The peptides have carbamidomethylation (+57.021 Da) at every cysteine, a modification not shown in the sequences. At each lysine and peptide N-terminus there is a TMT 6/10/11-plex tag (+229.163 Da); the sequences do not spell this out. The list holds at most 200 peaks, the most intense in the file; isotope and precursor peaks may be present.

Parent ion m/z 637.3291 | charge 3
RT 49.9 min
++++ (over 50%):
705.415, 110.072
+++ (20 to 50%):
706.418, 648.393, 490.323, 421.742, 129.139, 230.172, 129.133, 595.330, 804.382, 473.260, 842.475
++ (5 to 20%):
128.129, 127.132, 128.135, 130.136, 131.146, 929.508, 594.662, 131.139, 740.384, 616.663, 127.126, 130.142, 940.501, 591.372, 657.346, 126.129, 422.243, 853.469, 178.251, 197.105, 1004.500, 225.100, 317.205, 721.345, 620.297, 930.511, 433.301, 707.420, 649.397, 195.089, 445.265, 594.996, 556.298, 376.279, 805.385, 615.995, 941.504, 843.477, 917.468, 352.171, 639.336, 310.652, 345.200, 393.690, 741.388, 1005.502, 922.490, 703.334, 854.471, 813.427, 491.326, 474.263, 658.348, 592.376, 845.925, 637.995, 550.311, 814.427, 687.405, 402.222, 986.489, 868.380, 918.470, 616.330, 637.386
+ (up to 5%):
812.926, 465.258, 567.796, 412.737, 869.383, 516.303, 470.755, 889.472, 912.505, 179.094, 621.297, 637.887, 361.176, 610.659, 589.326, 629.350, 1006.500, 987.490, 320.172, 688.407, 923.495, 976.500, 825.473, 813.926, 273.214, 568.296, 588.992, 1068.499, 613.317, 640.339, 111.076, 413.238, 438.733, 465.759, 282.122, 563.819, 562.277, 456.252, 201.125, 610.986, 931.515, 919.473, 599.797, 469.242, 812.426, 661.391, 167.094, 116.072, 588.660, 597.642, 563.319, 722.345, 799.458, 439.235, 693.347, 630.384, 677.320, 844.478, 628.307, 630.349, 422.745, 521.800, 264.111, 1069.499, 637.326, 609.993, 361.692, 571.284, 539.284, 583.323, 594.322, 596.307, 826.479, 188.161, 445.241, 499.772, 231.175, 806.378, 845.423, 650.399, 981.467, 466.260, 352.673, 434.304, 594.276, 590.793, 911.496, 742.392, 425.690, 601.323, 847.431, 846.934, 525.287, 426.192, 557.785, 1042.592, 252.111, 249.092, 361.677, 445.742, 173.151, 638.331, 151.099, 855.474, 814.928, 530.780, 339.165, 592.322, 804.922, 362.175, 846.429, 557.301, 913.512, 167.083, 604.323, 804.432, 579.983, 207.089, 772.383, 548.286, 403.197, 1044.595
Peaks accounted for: 376.28 is y1 +K; 433.30 is y2 +G; 490.32 is y3 +G; 591.37 is y4 +T; 648.39 is y5 +G; 705.42 is y6 +G; 842.48 is y7 +H; 421.74 is y7^2; 929.51 is y8 +S; 465.26 is y8^2; 1042.59 is y9 +I; 521.80 is y9^2; 345.20 is b1 +D; 402.22 is b2 +G; 473.26 is b3 +A; 620.30 is b4 +M(ox); 721.35 is b5 +T; 868.38 is b6 +M(ox); 981.47 is b7 +I; 1068.50 is b8 +S; 630.38 is y5-18; 687.41 is y6-18; 412.74 is y7-18^2; 911.50 is y8-18; 456.25 is y8-18^2; 556.30 is b4-64; 657.35 is b5-64; 703.33 is b5-18; 804.38 is b6-64; 917.47 is b7-64; 1004.50 is b8-64; 594.28 is b9-18^2; 317.21 is a1; 445.27 is a3; 693.35 is a5; 616.00 is precursor-64^3; 637.33 is precursor^3; 167.09 is int HG-28; 195.09 is int HG; 197.11 is int SH-28; 201.13 is int IS; 207.09 is int SH-18; 225.10 is int SH; 249.09 is int M(ox)T; 252.11 is int HGG; 264.11 is int SHG-18; 282.12 is int SHG; 362.18 is int TM(ox)I; 110.07 is Imm-H; 230.17 is tag ion; 126.13 is reporter ion; 127.13 is reporter ion; 127.13 is reporter ion; 128.13 is reporter ion; 128.14 is reporter ion; 129.13 is reporter ion; 129.14 is reporter ion; 130.14 is reporter ion; 130.14 is reporter ion; 131.14 is reporter ion; 131.15 is reporter ion; 111.08 is Imm-H 13C; 231.18 is tag ion 13C; 413.24 is y7-18^2 13C; 422.24 is y7^2 13C; 422.75 is y7^2 13C2; 434.30 is y2 13C; 465.76 is y8^2 13C; 466.26 is y8^2 13C2; 474.26 is b3 13C; 491.33 is y3 13C; 557.30 is b4-64 13C; 592.38 is y4 13C; 616.33 is precursor-64^3 13C; 621.30 is b4 13C; 649.40 is y5 13C; 650.40 is y5 13C2; 658.35 is b5-64 13C; 688.41 is y6-18 13C; 706.42 is y6 13C; 707.42 is y6 13C2; 722.35 is b5 13C; 805.39 is b6-64 13C; 843.48 is y7 13C; 844.48 is y7 13C2; 869.38 is b6 13C; 918.47 is b7-64 13C; 919.47 is b7-64 13C2; 930.51 is y8 13C; 931.52 is y8 13C2; 1005.50 is b8-64 13C; 1006.50 is b8-64 13C2; 1069.50 is b8 13C
Best hit: DGAM(ox)TM(ox)ISHGGTGGK
Chance of being right: 99%
Runners-up: nothing close
Molecular formula: C72[13C]8H134N20[15N]2O27S2; Calculated mass: 1908.9439 Da; Precursor error: +11.3 ppm; Explained intensity: 69%; Protein: Peptidase M24 (Dhaf_1797, B8FQF3); Location: 70-84; Protein's organism: Desulfitobacterium hafniense

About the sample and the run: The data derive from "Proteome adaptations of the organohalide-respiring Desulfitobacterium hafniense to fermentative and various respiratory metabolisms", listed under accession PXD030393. The sample comes from Desulfitobacterium hafniense DCB-2. Digestion: trypsin. Acquisition: HCD on Orbitrap Fusion Lumos.